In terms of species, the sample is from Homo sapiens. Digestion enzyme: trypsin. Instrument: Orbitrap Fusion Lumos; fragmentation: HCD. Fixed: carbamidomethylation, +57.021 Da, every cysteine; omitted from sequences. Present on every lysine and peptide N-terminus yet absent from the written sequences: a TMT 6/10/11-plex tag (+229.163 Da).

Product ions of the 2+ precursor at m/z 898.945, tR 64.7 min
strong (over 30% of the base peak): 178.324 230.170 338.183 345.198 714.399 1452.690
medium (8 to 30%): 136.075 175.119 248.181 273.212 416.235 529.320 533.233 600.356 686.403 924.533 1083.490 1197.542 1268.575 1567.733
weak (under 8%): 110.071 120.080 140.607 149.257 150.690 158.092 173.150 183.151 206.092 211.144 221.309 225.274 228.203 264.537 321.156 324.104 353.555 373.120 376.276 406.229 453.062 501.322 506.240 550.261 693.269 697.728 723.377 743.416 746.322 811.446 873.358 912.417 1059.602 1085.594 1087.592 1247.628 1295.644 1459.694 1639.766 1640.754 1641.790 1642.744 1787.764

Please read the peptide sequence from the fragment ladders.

With a charge of 2+, the precursor at m/z 898.945 amounts to 1795.875 Da as a neutral molecule.

For the y series, read from the C-terminus and start from water plus a proton (19.018):
y1 175.119: +156.101 = R
y2 338.183: +163.064 = Y
y4 550.261: +212.078 = a gap (could be D + P, in either order)
y6 873.358: +323.097 = a gap (could be C(+57.02) + Y, in either order)
y8 1083.490: +210.132 = a gap (could be L/I + P, in either order)
y9 1197.542: +114.052 = N
y10 1268.575: +71.033 = A
y12 1452.690: +184.115 = a gap (could be A + L/I, in either order)
What remains between the final y ion and the whole peptide (MH+)? 344.19 = maybe D, after taking off the terminal +229.16

The b series is read from the N-terminus and starts from a proton (1.007):
b1 345.198: +344.191 = maybe D, after taking off the terminal +229.16
b2 416.235: +71.037 = A
b3 529.320: +113.085 = L/I
b4 600.356: +71.036 = A
b5 714.399: +114.043 = N
b6 811.446: +97.047 = P
b7 924.533: +113.087 = L/I
b8 1087.592: +163.059 = Y
b9 1247.628: +160.036 = C(+57.02)
b11 1459.694: +212.066 = a gap (could be D + P, in either order)
Between the last b ion and the whole peptide (MH+ - H2O): 319.18 = a gap (could be R + Y, in either order)

These singly charged ions give only part of the sequence: [344.191]ALANPLYC[212.066]YR. Read L as L or I.

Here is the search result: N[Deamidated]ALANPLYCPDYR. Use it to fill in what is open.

Gap 344.191 -> [TMT6plex]-N[Deamidated] (344.190)
Gap 212.066 -> PD (212.080)
Its calculated mass is 1795.877 Da, and the precursor gives 1795.875.

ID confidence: confident
Fragment ions:
136.075 → Imm-Y
158.092 → y1-NH3
175.119 → y1
183.151 → PL-CO internal
211.144 → PL internal
230.170 → cleaved tag
321.156 → y2-NH3
338.183 → y2
345.198 → b1
373.120 → CPD internal
416.235 → b2
501.322 → a3
529.320 → b3
533.233 → y4-NH3
550.261 → y4
600.356 → b4
686.403 → a5
693.269 → y5-NH3
714.399 → b5
746.322 → PLYCPD internal
811.446 → b6
873.358 → y6
924.533 → b7
1059.602 → a8
1083.490 → y8
1087.592 → b8
1197.542 → y9
1247.628 → b9
1268.575 → y10
1452.690 → y12
1459.694 → b11